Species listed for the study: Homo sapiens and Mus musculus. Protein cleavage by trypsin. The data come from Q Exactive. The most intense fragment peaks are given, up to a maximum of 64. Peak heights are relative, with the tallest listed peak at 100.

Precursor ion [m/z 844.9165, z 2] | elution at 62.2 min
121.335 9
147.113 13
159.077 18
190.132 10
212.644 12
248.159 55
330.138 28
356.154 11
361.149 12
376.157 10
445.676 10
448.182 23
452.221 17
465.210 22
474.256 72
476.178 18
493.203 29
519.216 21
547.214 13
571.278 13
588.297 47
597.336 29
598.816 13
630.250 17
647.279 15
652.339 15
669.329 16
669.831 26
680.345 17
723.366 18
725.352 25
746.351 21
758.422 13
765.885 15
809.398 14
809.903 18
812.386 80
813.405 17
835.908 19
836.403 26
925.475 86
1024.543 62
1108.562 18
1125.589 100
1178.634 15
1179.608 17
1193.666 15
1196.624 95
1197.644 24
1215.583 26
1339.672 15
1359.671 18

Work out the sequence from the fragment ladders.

The uncharged mass of the precursor at m/z 844.9165 (2+) is 1687.818 Da.

The y-ion series, read from the C-terminus, with a start of 19.018 (water plus a proton):
y1 147.113: +128.095 = K
y2 248.159: +101.046 = T
y4 474.256: +226.097 = possibly E + P
y5 588.297: +114.041 = N
y6 725.352: +137.055 = H
y7 812.386: +87.034 = S
y8 925.475: +113.089 = L/I
y9 1024.543: +99.068 = V
y10 1125.589: +101.046 = T
y11 1196.624: +71.035 = A
y12 1359.671: +163.047 = Y
The whole peptide (MH+) lies 329.15 above the last y ion, matching an open gap

b series (read from the N-terminus; start 1.007, a proton):
b2 159.077: +158.070 = possibly A + S, or G + T
b4 330.138: +171.061 = possibly G + N
b5 493.203: +163.065 = Y
b 1215.583: +722.380 = an open gap

Partial sequence: (158.070 Da)(171.061 Da)YATVLSHN(226.097 Da)TK. I and L are not distinguished.

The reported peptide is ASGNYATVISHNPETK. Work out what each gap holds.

AS accounts for the 158.070 gap (calc. 158.069).
GN accounts for the 171.061 gap (calc. 171.064).
PE accounts for the 226.097 gap (calc. 226.095).
Calculated mass 1687.817 Da; observed 1687.818 Da.

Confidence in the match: 99%
Peak labels: 147.113 y(1), 159.077 b(2), 248.159 y(2), 330.138 b(4), 452.221 int(ISHN), 465.210 a(5), 474.256 y(4), 476.178 b(5)-NH3, 493.203 b(5), 547.214 b(6)-NH3, 571.278 y(5)-NH3, 588.297 y(5), 598.816 y(11)²⁺, 647.279 b(7)-H2O, 680.345 y(12)²⁺, 725.352 y(6), 746.351 b(8)-H2O, 765.885 y(14)²⁺, 809.398 y(15)²⁺, 809.903 y(15)²⁺ 13C, 812.386 y(7), 835.908 p-H2O²⁺, 836.403 p-NH3²⁺, 925.475 y(8), 1024.543 y(9), 1108.562 y(10)-NH3, 1125.589 y(10), 1178.634 y(11)-H2O, 1179.608 y(11)-NH3, 1196.624 y(11), 1215.583 b(12), 1359.671 y(12)